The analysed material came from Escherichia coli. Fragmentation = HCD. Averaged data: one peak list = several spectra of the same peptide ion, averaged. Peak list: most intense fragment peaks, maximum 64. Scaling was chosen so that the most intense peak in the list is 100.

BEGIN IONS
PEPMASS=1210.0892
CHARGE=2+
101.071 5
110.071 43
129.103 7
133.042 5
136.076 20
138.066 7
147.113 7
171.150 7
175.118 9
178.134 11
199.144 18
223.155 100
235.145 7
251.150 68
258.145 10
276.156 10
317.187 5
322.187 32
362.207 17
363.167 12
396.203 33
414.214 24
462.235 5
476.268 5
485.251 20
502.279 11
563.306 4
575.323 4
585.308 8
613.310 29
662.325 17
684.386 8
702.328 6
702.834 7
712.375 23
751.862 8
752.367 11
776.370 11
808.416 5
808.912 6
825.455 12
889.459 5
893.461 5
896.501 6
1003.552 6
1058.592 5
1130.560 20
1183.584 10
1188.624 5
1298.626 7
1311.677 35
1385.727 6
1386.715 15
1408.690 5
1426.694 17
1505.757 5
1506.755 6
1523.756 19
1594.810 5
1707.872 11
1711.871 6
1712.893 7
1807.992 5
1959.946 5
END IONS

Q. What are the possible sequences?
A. VVYVC[+57.0215]SPNNPTGQ[+0.9840]LINPQDFR (90%); alternatively VVYVC[+57.0215]SPN[+0.9840]NPTGQLINPQDFR (5%)
The site of the modification is ambiguous.

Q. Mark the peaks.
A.
y2 322.187
immonium Y 136.076
b10 1130.560
b2 199.144
y5 662.325
b3 362.207
y12 1386.715
y6 776.370
y1 175.118
y15 13C 1712.893
a2 171.150
y15 1711.871
y10 1188.624
immonium Q 101.071
y7 889.459
immonium C(cam) 133.042

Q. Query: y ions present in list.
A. y1, y2, y5, y6, y7, y10, y12 and y15.